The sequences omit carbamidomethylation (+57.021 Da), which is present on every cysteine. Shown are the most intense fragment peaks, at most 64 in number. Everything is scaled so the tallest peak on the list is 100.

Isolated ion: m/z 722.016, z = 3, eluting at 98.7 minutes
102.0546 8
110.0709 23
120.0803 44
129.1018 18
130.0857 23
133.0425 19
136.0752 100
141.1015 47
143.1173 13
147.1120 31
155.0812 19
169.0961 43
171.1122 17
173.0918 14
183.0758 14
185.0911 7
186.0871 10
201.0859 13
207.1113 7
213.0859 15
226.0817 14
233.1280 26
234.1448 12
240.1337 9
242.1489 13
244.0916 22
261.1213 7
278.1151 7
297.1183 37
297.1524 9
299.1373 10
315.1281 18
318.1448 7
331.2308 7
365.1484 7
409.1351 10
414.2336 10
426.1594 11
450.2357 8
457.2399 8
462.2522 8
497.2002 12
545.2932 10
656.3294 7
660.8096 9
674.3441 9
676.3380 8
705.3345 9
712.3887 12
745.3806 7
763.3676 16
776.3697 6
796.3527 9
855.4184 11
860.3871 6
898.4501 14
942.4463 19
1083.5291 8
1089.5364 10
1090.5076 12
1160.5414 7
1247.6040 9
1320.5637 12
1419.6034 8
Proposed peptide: APYGGSLVVCAFSGSHQDAIK - 0.90
PTMs: only the fixed ones
Monoisotopic mass: 2163.0419 Da
Intensity explained: 47%
Bonds covered: 9 of 20
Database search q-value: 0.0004
Observed mass: 2163.026 Da
What each peak is: 110.0709 = immonium H, 120.0803 = immonium F, 129.1018 = y1-H2O, 130.0857 = y1-NH3, 133.0425 = immonium C(cam), 136.0752 = immonium Y, 141.1015 = a2, 147.1120 = y1, 169.0961 = b2, 315.1281 = QDA internal, 318.1448 = PYG internal, 331.2308 = y3, 660.8096 = y12²⁺, 745.3806 = b8, 855.4184 = y8, 942.4463 = y9, 1089.5364 = y10, 1160.5414 = y11, 1320.5637 = y12

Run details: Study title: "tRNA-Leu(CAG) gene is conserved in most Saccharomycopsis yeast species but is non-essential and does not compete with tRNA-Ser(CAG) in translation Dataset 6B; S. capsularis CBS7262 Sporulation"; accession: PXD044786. The sample is from Saccharomycopsis capsularis. Enzymatic digestion was performed using trypsin. MS2 spectra: HCD, acquired on Q Exactive.